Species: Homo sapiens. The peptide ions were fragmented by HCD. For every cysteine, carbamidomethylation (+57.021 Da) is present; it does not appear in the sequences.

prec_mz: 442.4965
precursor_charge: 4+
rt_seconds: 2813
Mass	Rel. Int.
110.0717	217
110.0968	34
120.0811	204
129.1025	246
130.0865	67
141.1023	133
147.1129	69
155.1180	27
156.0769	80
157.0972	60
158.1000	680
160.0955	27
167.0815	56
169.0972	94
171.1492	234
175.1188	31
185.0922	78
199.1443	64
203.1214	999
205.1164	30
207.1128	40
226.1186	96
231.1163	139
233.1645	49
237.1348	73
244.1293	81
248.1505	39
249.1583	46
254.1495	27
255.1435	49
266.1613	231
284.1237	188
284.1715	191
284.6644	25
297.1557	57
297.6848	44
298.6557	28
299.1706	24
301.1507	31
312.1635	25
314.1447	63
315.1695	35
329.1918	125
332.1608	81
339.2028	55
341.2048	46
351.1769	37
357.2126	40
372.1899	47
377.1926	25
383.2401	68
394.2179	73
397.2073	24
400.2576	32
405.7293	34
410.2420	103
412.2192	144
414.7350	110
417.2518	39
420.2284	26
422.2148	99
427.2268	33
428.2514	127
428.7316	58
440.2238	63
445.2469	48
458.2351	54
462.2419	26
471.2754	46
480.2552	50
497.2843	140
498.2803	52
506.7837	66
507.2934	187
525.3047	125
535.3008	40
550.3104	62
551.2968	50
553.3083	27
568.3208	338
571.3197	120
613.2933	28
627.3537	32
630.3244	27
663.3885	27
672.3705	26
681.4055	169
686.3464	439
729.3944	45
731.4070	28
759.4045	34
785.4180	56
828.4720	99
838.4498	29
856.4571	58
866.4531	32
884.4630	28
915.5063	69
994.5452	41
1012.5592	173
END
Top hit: MVPADKLPSFLANVHK
Estimated confidence: 99%
Not ruled out: none found
Mods: none; Elemental formula: C81H131N21O21S; Matched intensity: 50%; Bonds covered: 10 of 15; Observed mass: 1765.957 Da; Order taken from the database: M1-V2, P3-L7
Fragment annotation: 110.0717 imm H, 120.0811 imm F, 129.1025 y1-H2O+, 130.0865 y1-NH3+, 147.1129 y1+, 203.1214 a2+, 231.1163 b2+, 266.1613 y2-H2O+, 284.1237 internal-PAD, 284.1715 y2+, 284.6644 y5++, 299.1706 internal-LAN, 315.1695 internal-ADK, 332.1608 internal-PSF, 341.2048 y6++, 351.1769 internal-NVH, 357.2126 internal-DKL, 383.2401 y3+, 412.2192 internal-PADK, 422.2148 internal-ANVH, 428.2514 internal-ADKL, 445.2469 internal-LPSF, 480.2552 y4-NH3+, 497.2843 y4+, 506.7837 y9++, 525.3047 internal-PADKL, 551.2968 y5-NH3+, 568.3208 y5+, 630.3244 internal-PSFLAN, 681.4055 y6+, 828.4720 y7+, 915.5063 y8+, 994.5452 y9-H2O+, 1012.5592 y9+